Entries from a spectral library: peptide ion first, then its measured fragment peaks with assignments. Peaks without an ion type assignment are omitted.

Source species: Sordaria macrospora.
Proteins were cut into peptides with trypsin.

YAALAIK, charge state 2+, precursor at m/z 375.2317
84.081 [7] K-17 immonium;
86.097 [18] L/I immonium;
129.102 [11] y1-18;
130.086 [5] y1-17;
136.075 [100] Y immonium;
147.113 [11] y1;
157.133 [5] int(AL-28);
185.128 [7] int(AL);
207.112 [39] a2;
235.107 [15] b2;
242.186 [2] y2-18;
256.165 [22] int(AAL);
260.196 [10] y2;
306.144 [3] b3;
327.202 [16] int(AALA);
331.233 [11] y3;
369.249 [2] int(ALAI);
444.317 [6] y4;
515.355 [22] y5;
586.392 [17] y6
How sure: very high, 99%

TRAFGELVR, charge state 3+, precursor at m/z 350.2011
74.060 [5] a1;
84.045 [19] E-18 immonium;
86.097 [51] L/I immonium;
102.055 [37] E immonium;
120.081 [69] F immonium;
158.092 [7] y1-17;
159.076 [9] int(GE-28);
175.119 [61] y1;
185.165 [7] int(LV-28);
187.071 [16] int(GE);
191.117 [8] int(AF-28);
194.140 [7] y3^2;
205.097 [2] int(FG);
213.160 [4] int(LV);
219.112 [2] int(AF);
241.129 [19] b2-17;
257.160 [10] y2-17;
274.187 [81] y2;
300.154 [3] int(GEL);
301.198 [15] a3;
312.167 [3] b3-17;
329.193 [35] b3;
370.245 [3] y3-17;
387.270 [100] y3;
448.265 [23] a4;
476.261 [24] b4;
498.302 [19] y4-18;
505.289 [14] a5;
516.317 [20] y4;
533.282 [60] b5;
555.324 [26] y5-18;
573.333 [30] y5;
634.329 [19] a6;
662.324 [49] b6
How sure: very high, 99%

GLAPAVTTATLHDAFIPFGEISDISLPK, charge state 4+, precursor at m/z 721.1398
217.133 [33] int(PF-28);
226.156 [8] y2-18;
240.134 [3] int(APA);
242.149 [15] b3;
244.166 [63] y2;
245.128 [23] int(PF);
268.166 [9] int(PAV);
302.150 [32] int(PFG);
311.209 [3] a4;
316.152 [8] int(ISD);
334.139 [6] int(DAF);
339.201 [4] b4;
357.249 [11] y3;
369.214 [3] int(PAVT);
431.192 [45] int(PFGE);
444.283 [15] y4;
544.275 [8] int(PFGEI);
557.368 [16] y5;
672.392 [21] y6;
759.426 [100] y7;
872.506 [31] y8;
1001.538 [7] y9;
1058.569 [47] y10;
1205.642 [12] y11;
1302.696 [55] y12;
1319.678 [3] b14;
1466.752 [15] b15;
1579.835 [16] b16
How sure: very high, 99%

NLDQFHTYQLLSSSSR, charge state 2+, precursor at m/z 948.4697
136.075 [4] Y immonium;
175.119 [15] y1;
200.139 [30] a2;
228.134 [34] b2;
244.091 [5] int(DQ);
245.124 [4] y2-17;
343.160 [10] b3;
349.183 [5] y3;
357.175 [4] int(LDQ);
436.216 [11] y4;
471.217 [15] b4;
523.247 [39] y5;
618.285 [12] b5;
630.816 [9] b10^2;
636.330 [23] y6;
639.827 [6] y11^2;
727.351 [11] a6;
749.415 [21] y7;
755.335 [20] b6;
777.383 [12] y13^2;
834.899 [17] y14^2;
856.385 [15] b7;
877.471 [27] y8;
939.458 [17] parent-18^2;
939.940 [17] parent-17^2;
1019.455 [9] b8;
1040.540 [63] y9;
1123.580 [4] y10-18;
1141.592 [87] y10;
1147.501 [15] b9;
1260.607 [21] b10;
1278.639 [100] y11;
1356.638 [4] b11-17;
1425.710 [40] y12;
1535.762 [10] y13-18;
1668.815 [5] y14
How sure: very high, 99%

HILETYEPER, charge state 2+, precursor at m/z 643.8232
110.072 [46] H immonium;
136.076 [1] Y immonium;
175.119 [10] y1;
223.155 [73] a2;
251.151 [40] b2;
346.224 [13] b3-18;
364.234 [4] b3;
384.188 [6] y3-17;
401.215 [13] y3;
493.275 [2] b4;
530.259 [2] y4;
634.824 [2] parent-18^2;
693.321 [5] y5;
794.368 [15] y6;
886.432 [3] b7;
905.401 [2] y7-18;
923.408 [19] y7;
1018.487 [1] y8-18;
1036.497 [100] y8;
1149.582 [20] y9
How sure: very high, 99%